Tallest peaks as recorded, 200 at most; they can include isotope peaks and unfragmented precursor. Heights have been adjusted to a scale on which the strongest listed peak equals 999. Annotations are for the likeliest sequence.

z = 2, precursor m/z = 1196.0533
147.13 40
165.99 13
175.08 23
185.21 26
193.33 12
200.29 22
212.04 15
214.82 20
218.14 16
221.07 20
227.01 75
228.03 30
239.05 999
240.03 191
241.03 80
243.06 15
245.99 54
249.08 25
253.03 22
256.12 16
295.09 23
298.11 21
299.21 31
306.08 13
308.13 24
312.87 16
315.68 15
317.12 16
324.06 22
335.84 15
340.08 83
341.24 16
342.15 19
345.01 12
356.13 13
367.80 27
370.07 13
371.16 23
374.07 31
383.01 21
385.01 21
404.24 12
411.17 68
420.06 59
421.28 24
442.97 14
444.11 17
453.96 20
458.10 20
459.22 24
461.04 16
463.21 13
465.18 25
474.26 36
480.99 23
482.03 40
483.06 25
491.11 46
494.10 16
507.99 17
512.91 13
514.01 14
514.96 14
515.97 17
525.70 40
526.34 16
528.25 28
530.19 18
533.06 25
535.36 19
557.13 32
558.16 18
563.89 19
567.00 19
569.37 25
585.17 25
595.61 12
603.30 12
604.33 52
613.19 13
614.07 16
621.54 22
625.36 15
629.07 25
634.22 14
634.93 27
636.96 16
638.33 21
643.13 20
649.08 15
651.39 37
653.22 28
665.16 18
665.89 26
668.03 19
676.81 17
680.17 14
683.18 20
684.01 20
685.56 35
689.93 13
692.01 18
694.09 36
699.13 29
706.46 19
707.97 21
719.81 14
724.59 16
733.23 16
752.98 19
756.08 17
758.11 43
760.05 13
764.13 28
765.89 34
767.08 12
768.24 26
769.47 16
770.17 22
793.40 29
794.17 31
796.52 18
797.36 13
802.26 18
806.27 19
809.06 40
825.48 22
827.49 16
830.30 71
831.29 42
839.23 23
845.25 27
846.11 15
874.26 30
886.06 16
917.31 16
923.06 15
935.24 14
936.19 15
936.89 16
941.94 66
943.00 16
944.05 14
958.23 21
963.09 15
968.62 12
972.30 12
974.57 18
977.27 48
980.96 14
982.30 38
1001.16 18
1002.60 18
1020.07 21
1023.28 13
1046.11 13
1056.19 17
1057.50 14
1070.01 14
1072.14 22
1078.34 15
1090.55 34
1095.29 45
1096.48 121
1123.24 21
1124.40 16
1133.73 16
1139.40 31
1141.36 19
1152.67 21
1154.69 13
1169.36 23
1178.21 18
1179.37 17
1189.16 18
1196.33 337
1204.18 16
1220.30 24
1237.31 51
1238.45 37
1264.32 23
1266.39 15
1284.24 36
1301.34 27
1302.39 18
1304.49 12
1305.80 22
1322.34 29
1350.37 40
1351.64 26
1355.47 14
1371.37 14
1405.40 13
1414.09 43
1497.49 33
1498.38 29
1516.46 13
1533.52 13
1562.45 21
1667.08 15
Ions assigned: 245.99 [y2], 249.08 [b2], 420.06 [y4], 491.11 [y5], 604.33 [y6], 758.11 [b6], 830.30 [y8], 831.29 [y8 13C], 845.25 [a7], 977.27 [y9], 1169.36 [b10-H2O], 1284.24 [b11-NH3], 1301.34 [b11], 1302.39 [b11 13C]
Rank 1: TM[Oxidation]GEWHDQADNIFPELAACVK
Estimated confidence: 98%
Mods: oxidation on M2
Mass error: +10.4 ppm
Source protein: Conserved structural protein (ORF84, F1D1A6)

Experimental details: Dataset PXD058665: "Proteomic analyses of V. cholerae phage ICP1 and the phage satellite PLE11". The study covers Vibrio cholerae O1 biovar El Tor str. N16961 and Vibrio phage ICP1_2006_E. Proteins were digested with trypsin. The peptide ions were fragmented by HCD; the mass spectrometer was Orbitrap Fusion Lumos. Fragment m/z values are accurate only to about 0.5.